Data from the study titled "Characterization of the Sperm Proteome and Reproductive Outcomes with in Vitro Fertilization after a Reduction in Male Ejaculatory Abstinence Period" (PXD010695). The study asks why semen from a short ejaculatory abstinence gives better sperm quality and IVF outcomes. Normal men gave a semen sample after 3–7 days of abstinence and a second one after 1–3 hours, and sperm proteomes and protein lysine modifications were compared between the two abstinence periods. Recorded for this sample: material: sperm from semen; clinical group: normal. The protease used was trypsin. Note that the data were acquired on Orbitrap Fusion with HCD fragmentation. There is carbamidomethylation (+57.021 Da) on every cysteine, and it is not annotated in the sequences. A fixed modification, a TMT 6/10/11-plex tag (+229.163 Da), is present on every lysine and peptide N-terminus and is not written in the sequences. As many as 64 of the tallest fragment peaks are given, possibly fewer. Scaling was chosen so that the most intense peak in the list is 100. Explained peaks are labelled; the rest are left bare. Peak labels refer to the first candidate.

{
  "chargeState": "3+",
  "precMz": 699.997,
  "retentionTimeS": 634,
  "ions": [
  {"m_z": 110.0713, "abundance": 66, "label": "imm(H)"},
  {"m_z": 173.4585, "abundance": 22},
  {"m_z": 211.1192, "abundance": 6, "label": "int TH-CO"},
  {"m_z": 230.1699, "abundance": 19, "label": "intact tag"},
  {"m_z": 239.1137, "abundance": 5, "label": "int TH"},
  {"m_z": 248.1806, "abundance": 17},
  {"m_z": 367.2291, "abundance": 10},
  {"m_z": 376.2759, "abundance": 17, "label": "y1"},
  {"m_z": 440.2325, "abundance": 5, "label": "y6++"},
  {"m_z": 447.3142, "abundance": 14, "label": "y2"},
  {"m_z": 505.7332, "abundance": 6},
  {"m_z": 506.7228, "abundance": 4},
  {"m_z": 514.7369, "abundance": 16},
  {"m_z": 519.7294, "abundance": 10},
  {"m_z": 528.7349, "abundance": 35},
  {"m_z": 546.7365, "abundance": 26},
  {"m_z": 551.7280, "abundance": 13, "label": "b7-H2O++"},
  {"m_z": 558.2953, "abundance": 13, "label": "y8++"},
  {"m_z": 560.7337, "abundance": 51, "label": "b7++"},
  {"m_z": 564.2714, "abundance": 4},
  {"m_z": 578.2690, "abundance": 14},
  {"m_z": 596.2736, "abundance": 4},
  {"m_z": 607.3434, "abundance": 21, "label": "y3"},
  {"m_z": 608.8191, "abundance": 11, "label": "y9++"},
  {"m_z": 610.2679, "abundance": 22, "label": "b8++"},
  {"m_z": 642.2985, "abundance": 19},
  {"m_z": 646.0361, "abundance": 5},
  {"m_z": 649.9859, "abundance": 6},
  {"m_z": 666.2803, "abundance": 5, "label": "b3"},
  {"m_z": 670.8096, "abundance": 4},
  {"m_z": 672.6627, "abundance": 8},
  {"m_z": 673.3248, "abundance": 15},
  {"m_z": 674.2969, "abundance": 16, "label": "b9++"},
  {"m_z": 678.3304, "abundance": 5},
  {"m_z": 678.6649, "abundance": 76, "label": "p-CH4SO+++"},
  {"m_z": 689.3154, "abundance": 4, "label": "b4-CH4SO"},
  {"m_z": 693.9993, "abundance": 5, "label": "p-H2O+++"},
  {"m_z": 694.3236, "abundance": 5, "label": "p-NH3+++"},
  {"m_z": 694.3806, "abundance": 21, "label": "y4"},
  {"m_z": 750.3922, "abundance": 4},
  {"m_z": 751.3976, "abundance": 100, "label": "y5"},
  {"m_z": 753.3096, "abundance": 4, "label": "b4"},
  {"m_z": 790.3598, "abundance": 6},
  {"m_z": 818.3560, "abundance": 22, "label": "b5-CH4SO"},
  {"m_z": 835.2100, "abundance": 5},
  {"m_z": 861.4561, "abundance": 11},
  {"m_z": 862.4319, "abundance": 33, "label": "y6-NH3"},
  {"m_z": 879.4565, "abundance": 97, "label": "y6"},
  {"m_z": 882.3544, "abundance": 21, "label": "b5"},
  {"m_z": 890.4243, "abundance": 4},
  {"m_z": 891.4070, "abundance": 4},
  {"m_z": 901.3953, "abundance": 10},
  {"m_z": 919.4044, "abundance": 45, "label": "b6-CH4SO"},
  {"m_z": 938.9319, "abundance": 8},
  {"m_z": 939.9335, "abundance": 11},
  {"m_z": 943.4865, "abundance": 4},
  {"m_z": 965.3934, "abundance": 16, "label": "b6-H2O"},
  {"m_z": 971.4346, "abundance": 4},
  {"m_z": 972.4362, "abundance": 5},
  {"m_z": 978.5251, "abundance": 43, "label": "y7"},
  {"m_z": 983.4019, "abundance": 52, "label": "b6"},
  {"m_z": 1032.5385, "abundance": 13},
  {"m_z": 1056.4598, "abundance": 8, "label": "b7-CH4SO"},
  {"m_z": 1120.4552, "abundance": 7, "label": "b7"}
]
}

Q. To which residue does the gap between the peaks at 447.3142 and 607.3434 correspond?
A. The residue matching the gap of 160.0292 is cysteine (C) with carbamidomethylation, residue mass 160.0306.

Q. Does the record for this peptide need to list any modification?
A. Yes, it has oxidation on M1.

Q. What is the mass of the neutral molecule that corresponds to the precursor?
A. 2096.969 Da, which is the difference m/z − 1.00728 multiplied by 3.

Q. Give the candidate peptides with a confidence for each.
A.
#1 M(ox)ECSETHVQGSCAK | secure

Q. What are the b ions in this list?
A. b3, b4, b5, b6, b7, b8 and b9.

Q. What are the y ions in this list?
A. y1, y2, y3, y4, y5, y6, y7, y8 and y9.

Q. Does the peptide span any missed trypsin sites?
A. No missed sites.

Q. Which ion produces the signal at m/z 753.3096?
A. m/z 753.3096: b4, the first 4 residues (MECS), charge 1+.